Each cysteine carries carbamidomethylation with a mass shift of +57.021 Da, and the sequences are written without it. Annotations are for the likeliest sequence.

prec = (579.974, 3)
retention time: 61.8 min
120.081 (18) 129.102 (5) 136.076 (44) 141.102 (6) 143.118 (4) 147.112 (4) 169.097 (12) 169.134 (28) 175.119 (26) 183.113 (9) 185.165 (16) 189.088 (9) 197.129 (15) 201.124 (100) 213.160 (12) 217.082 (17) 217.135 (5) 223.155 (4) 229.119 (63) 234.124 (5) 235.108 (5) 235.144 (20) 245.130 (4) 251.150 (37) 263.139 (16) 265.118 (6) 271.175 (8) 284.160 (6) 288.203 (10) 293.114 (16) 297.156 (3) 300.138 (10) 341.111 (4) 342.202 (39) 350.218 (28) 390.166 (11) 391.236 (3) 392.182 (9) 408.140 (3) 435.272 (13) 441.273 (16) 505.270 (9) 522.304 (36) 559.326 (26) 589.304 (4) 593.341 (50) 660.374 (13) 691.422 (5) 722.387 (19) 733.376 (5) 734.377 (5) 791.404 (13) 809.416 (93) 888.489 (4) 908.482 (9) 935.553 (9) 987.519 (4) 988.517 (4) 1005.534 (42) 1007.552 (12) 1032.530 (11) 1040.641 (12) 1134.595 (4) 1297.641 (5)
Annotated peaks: y1 +R 175.119, y2 +L 288.203, y3 +F 435.272, y4 +S 522.304, y5 +A 593.341, y6 +E 722.387, y7 +S 809.416, y8 +V 908.482, y9 +P 1005.534, y11 +YE 1297.641, b2 +DL 229.119, b3 +I 342.202, b4 +V 441.273, b6 +YE 733.376, y2-NH3 271.175, y7-H2O 791.404, y9-H2O 987.519, y9-NH3 988.517, a2 201.124, internal-PV-CO 169.134, internal-IV-CO 185.165, internal-SE-CO 189.088, internal-PV 197.129, internal-IV 213.160, internal-SE 217.082, internal-SF 235.108, internal-VY-CO 235.144, internal-VY 263.139, internal-YE-CO 265.118, internal-PVS 284.160, internal-YE 293.114, internal-YEP 390.166, internal-VYE 392.182, internal-IVYE 505.270, imm F 120.081, imm Y 136.076
Leading candidate: DLIVYEPVSEASFLR (99%)
Formula: C80H124N18O25
Intensity explained: 76%
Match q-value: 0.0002
Measured neutral mass: 1736.900 Da
Order not fixed by the main ion series: D1-L2, Y5-E6

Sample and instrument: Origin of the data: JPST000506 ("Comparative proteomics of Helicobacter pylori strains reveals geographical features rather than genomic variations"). Conditions of this sample: organism: Helicobacter pylori. Cleaved with trypsin.